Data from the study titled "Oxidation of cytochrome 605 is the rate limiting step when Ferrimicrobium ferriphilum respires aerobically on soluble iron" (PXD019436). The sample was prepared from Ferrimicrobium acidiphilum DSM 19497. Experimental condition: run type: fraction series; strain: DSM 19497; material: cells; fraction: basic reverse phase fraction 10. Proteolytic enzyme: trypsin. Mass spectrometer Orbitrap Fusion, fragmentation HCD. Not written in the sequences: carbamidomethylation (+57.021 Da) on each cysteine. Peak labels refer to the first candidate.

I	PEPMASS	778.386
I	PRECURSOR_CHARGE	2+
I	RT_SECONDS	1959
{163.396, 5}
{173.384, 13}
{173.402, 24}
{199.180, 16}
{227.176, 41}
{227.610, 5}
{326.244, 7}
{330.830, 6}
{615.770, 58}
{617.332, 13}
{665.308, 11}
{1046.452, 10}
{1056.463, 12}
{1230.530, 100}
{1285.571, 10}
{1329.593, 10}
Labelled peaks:
1046.452: y8
1230.530: y10
615.770: y10^2+
1329.593: y11
665.308: y11^2+
227.176: b2
326.244: b3
199.180: a2
Peptide candidates:
1. ILVPSYEFESSER - 90%
Modifications: none
Share of listed intensity explained: 74%
Bond coverage: 3 of 12
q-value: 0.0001
Protein: 4-hydroxy-tetrahydrodipicolinate synthase (dapA1, A0A0D8FWS0)
Residues: 237-249
Organism: Ferrimicrobium acidiphilum
Observed mass: 1554.757 Da